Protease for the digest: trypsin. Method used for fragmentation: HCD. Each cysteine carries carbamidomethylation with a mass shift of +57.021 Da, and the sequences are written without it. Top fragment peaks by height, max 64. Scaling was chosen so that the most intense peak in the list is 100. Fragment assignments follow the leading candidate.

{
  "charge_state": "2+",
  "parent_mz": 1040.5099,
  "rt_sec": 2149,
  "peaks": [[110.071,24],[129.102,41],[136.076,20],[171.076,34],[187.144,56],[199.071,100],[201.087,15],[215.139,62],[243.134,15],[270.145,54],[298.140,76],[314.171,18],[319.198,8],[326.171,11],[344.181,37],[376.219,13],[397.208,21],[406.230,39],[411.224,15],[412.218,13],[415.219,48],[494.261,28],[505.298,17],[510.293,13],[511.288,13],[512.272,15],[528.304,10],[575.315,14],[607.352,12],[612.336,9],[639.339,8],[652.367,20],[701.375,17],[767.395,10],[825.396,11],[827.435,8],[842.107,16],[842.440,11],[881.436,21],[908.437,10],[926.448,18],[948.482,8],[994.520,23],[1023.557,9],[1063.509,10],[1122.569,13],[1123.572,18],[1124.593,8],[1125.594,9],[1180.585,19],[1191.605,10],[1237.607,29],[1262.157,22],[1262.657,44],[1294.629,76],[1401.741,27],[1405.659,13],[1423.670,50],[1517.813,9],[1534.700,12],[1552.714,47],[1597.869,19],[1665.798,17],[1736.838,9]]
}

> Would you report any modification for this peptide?
No, nothing to report.

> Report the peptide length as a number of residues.
The peptide is 20 residues long.

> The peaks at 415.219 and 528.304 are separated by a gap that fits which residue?
The match is leucine or isoleucine (L/I): gap 113.085, residue mass 113.084.

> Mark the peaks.
129.102 [y1-18]; 187.144 [a2]; 201.087 [internal EA]; 215.139 [b2]; 243.134 [internal LE]; 314.171 [internal LEA]; 319.198 [y3]; 326.171 [b3-18]; 344.181 [b3]; 397.208 [b4-18]; 406.230 [y4]; 415.219 [b4]; 505.298 [y5]; 510.293 [b5-18]; 528.304 [b5]; 639.339 [b6-18]; 652.367 [y6]; 767.395 [y7]; 825.396 [b8-18]; 881.436 [y8]; 994.520 [y9]; 1123.572 [y10]; 1180.585 [y11]; 1237.607 [y12]; 1294.629 [y13]; 1405.659 [y14-18]; 1423.670 [y14]; 1534.700 [y15-18]; 1552.714 [y15]; 1665.798 [y16]; 1736.838 [y17]

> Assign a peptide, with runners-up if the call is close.
TLEALEEGGGELNDFVSTAK
P(correct): 0.99
Other candidates: none

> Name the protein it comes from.
Protein strawberry notch homolog 1 (SBNO1, A3KN83), residues 639 to 658.